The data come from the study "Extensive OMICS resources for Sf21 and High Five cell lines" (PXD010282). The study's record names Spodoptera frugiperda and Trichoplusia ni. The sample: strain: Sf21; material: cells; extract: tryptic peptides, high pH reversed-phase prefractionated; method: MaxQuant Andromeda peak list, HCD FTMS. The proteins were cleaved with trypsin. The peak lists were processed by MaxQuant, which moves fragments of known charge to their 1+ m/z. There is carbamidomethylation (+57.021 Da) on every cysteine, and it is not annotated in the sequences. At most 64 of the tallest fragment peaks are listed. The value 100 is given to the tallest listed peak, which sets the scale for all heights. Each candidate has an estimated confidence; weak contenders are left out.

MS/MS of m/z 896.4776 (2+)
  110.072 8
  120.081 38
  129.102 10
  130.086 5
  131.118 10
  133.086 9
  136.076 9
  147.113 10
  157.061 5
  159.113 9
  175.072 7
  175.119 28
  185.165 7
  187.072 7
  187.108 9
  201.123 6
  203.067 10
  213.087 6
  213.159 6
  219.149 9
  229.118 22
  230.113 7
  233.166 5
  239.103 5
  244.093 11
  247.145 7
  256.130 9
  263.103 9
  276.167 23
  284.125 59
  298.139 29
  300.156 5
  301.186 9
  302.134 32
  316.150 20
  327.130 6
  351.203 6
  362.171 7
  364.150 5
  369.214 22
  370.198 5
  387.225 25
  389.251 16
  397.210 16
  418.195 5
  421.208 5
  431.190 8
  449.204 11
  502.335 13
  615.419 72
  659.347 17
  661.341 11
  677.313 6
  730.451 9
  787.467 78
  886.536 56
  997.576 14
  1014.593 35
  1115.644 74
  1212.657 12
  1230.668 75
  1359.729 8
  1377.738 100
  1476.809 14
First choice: LN(deam)SVFDTQVGDLLITR
ID confidence: 98%
Backbone bonds with an ion: 14 of 15 | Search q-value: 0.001
Fragment ions: imm F = 120.08, internal SV-CO = 159.11, internal N(deam)S-CO = 175.07, y1 = 175.12, internal SV = 187.11, a2 = 201.12, internal N(deam)S = 203.07, internal VF-CO = 219.15, b2 = 229.12, internal TQ = 230.11, internal VF = 247.15, internal FD = 263.10, y2 = 276.17, internal N(deam)SV-H2O = 284.13, b3-H2O = 298.14, internal N(deam)SV = 302.13, b3 = 316.15, internal VFD = 362.17, internal FDT = 364.15, y3 = 389.25, b4-H2O = 397.21, internal N(deam)SVF = 449.20, y4 = 502.34, y5 = 615.42, b6 = 677.31, y6 = 730.45, y7 = 787.47, y8 = 886.54, y9-NH3 = 997.58, y9 = 1014.59, y10 = 1115.64, y11-H2O = 1212.66, y11 = 1230.67, y12-H2O = 1359.73, y12 = 1377.74, y13 = 1476.81